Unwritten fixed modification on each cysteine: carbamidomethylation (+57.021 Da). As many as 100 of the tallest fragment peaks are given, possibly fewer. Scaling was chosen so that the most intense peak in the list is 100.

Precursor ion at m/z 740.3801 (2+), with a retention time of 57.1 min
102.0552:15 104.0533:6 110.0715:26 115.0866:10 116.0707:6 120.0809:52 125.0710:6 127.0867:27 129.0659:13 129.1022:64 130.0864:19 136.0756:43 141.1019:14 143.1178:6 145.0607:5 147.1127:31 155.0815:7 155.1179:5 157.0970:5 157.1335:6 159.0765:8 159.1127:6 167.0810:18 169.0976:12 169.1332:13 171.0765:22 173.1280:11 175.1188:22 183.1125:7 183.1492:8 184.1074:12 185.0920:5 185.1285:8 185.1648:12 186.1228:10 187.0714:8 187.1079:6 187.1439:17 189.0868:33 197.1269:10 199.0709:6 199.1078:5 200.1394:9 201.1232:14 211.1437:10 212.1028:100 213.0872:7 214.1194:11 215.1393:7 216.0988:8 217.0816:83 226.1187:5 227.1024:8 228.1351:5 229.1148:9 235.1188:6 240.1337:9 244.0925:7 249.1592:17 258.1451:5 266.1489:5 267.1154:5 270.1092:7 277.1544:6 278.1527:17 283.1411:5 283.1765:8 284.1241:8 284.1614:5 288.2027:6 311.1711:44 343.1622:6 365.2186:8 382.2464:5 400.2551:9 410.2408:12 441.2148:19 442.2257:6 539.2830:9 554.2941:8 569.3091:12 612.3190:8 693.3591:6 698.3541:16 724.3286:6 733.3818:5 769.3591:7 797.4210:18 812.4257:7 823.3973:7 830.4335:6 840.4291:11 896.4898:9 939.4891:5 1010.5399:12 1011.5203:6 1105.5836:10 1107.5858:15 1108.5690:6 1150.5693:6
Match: not identified
Observed mass: 1478.746 Da

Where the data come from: Cleavage enzyme: trypsin. These are HCD spectra.